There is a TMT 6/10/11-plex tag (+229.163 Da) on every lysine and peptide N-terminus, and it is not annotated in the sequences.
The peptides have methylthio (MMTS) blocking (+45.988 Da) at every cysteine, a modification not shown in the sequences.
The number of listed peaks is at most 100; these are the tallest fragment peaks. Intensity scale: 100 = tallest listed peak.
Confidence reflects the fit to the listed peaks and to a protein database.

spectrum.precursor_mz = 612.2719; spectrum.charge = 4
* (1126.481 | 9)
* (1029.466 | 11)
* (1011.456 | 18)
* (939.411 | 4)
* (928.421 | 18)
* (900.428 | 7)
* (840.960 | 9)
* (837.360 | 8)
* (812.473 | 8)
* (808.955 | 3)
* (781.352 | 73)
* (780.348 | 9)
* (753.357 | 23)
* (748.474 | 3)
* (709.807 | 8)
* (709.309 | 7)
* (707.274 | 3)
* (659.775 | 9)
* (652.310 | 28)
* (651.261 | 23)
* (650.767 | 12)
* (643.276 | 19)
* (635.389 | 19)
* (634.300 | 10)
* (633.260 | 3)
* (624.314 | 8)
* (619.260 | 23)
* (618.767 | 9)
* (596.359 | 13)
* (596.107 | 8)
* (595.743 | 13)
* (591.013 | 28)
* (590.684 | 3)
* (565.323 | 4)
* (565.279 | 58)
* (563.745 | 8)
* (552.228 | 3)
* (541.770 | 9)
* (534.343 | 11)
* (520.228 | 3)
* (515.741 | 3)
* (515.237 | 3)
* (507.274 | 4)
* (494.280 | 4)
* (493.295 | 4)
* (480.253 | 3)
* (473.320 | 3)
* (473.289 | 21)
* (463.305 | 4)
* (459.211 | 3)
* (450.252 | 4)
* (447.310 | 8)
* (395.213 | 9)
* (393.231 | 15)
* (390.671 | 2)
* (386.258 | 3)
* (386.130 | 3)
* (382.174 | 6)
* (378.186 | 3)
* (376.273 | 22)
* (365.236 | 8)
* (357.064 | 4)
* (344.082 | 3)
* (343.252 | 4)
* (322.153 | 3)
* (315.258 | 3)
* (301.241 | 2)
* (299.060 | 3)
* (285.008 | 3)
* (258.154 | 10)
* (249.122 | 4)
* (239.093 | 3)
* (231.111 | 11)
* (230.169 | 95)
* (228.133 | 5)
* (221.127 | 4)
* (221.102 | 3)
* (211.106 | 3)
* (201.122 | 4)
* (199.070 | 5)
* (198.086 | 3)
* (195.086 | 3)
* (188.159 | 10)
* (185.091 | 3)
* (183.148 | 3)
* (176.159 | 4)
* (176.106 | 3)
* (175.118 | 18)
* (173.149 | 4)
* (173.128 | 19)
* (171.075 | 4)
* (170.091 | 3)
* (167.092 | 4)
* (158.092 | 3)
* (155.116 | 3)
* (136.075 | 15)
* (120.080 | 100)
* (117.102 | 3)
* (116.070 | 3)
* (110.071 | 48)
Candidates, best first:
1. YGDSEFTVQSTTGHCVHM[+15.9949]R | firm, 99%
PTMs: oxidation on M18
Molecular formula: C99[13C]4H157N28[15N]O34S3
Monoisotopic mass: 2445.0714 Da
Precursor error: -5.3 ppm
Share of listed intensity explained: 70%
Cleavages seen: 14 of 18
Taxon: Mus musculus
Precursor neutral mass: 2445.058 Da
Fragment matches: 120.080 = Imm-F; 230.169 = cleaved tag; 781.352 = b5; 565.279 = b3; 110.071 = Imm-H; 652.310 = b4; 651.261 = y11-17^2; 753.357 = a5; 643.276 = y5-64; 173.128 = internal-TV-28; 1011.456 = b7-18; 928.421 = b6; 175.118 = y1; 393.231 = b1; 136.075 = Imm-Y; 595.743 = y10^2; 650.767 = y11-18^2; 231.111 = internal-FT-18; 1029.466 = b7; 634.300 = b4-18; 258.154 = y2-64; 395.213 = y3-64; 1126.481 = y10-64; 659.775 = y11^2; 563.745 = y10-64^2; 837.360 = y7-64; 624.314 = a4; 365.236 = a1; 709.807 = y12^2+i; 709.309 = y12^2; 900.428 = a6; 228.133 = internal-VQ; 201.122 = internal-TV; 221.127 = internal-FT-28; 167.092 = internal-GH-28; 249.122 = internal-FT; 450.252 = b2; 494.280 = y4-64; 322.153 = y2; 459.211 = y3; 707.274 = y5; 158.092 = y1-17; 552.228 = y9^2; 344.082 = internal-GHC; 195.086 = internal-GH; 520.228 = y9-64^2; 386.130 = internal-HCV

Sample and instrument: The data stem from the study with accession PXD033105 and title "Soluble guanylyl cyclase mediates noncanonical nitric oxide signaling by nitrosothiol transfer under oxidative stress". The study covers Mus musculus and Rattus norvegicus. Proteolytic enzyme: trypsin. The instrument in this experiment was Q Exactive HF.